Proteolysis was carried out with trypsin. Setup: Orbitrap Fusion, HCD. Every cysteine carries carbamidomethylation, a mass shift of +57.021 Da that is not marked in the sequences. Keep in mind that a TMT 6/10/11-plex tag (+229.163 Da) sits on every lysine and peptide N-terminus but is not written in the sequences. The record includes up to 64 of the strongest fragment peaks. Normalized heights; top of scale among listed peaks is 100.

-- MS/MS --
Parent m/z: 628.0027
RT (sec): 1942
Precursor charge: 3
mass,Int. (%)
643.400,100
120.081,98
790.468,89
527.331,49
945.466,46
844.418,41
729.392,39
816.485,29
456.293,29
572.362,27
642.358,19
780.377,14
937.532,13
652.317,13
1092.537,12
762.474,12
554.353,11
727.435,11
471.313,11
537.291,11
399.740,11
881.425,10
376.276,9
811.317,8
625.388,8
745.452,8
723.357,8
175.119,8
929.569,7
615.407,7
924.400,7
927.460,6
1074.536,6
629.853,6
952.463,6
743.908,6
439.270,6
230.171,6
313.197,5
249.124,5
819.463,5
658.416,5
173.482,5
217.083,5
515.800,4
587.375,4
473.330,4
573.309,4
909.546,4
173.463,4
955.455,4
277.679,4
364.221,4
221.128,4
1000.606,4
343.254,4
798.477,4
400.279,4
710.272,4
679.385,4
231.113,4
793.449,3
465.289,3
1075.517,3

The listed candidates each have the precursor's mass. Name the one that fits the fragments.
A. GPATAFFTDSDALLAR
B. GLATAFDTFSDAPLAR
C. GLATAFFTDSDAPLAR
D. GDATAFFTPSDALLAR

GLATAFFTDSDAPLAR, listed as C.

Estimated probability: 99%
Marked peaks: 175.12 -> y1 | 456.29 -> y4 | 527.33 -> y5 | 642.36 -> y6 | 729.39 -> y7 | 844.42 -> y8 | 945.47 -> y9 | 1092.54 -> y10 | 400.28 -> b2 | 471.31 -> b3 | 572.36 -> b4 | 643.40 -> b5 | 790.47 -> b6 | 937.53 -> b7 | 439.27 -> y4-NH3 | 927.46 -> y9-H2O | 1075.52 -> y10-NH3 | 554.35 -> b4-H2O | 625.39 -> b5-H2O | 615.41 -> a5 | 762.47 -> a6 | 909.55 -> a7 | 217.08 -> internal TD | 221.13 -> internal FT-CO | 231.11 -> internal FT-H2O | 249.12 -> internal FT | 120.08 -> immonium F | 230.17 -> whole tag
Looks chimeric with: LPFASALATGADCK [z=3] - 376.28 -> y1 | 587.38 -> b3 | 658.42 -> b4 | 745.45 -> b5 | 816.49 -> b6 | 929.57 -> b7 | 1000.61 -> b8